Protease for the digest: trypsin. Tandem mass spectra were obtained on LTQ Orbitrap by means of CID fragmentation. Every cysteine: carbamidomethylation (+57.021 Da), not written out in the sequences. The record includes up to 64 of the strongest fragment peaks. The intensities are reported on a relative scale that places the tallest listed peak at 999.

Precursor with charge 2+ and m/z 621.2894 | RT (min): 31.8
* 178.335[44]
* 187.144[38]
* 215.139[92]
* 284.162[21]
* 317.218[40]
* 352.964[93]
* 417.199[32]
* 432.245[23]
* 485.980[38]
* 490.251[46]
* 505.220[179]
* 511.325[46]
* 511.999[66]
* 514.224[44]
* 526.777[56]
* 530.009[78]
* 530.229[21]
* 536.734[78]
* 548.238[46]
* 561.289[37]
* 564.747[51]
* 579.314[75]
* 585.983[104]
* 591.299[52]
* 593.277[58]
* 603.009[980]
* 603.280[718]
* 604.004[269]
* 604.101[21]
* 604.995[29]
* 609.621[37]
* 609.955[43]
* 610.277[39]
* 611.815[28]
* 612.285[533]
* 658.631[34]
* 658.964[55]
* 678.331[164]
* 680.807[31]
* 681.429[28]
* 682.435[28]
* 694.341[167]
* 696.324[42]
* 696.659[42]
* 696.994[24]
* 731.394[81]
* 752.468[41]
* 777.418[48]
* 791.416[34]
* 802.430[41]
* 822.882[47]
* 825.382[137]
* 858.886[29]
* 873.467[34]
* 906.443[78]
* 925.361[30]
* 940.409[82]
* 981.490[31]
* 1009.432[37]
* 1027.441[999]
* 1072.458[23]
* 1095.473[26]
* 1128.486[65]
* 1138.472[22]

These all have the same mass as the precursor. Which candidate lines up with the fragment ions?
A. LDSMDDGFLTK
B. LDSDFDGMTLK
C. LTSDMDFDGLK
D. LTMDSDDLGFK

Answer: C
How many b and y ions does each candidate match? 3 for A, 3 for B, 15 for C and 9 for D.

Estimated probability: 0.99
Fragment ions: 317.218 = y3 | 432.245 = y4 | 579.314 = y5 | 694.341 = y6 | 825.382 = y7 | 940.409 = y8 | 1027.441 = y9 | 514.224 = y9²⁺ | 1128.486 = y10 | 564.747 = y10²⁺ | 215.139 = b2 | 417.199 = b4 | 548.238 = b5 | 925.361 = b8 | 1095.473 = b10 | 1009.432 = y9-H2O | 505.220 = y9-H2O²⁺ | 284.162 = b3-H2O | 530.229 = b5-H2O | 187.144 = a2 | 612.285 = p-H2O²⁺